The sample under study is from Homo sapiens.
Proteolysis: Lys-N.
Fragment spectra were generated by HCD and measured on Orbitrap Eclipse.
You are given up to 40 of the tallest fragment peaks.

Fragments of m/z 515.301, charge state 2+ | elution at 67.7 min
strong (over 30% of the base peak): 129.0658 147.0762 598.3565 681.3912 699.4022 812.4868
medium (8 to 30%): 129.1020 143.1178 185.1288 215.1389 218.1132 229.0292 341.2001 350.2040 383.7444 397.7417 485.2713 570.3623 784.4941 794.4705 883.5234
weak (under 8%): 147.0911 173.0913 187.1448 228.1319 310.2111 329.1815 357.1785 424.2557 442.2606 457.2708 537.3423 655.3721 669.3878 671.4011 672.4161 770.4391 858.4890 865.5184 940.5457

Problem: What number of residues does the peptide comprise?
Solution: Peptide length = 11 residues.

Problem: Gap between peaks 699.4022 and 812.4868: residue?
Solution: A difference of 113.0846 is observed; it matches leucine or isoleucine (L/I), residue mass 113.0841.

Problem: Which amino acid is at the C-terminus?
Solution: Alanine (A)

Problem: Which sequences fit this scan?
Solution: KEGGLLTLAGA (confidence 99%)

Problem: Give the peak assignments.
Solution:
m/z 147.0762: y2
m/z 218.1132: y3
m/z 485.2713: b5
m/z 598.3565: b6
m/z 699.4022: b7
m/z 350.2040: b7 2+
m/z 812.4868: b8
m/z 883.5234: b9
m/z 442.2606: b9 2+
m/z 940.5457: b10
m/z 129.0658: y2-H2O
m/z 681.3912: b7-H2O
m/z 341.2001: b7-H2O 2+
m/z 794.4705: b8-H2O
m/z 397.7417: b8-H2O 2+
m/z 865.5184: b9-H2O
m/z 570.3623: a6
m/z 784.4941: a8
m/z 185.1288: int LA
m/z 187.1448: int LT-CO
m/z 215.1389: int LT
m/z 228.1319: int GGL
m/z 357.1785: int EGGL

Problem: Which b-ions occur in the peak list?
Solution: b5, b6, b7, b8, b9 and b10.

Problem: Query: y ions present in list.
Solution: y2 and y3.

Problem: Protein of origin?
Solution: Dihydropteridine reductase (QDPR, P09417), residues 127 to 137.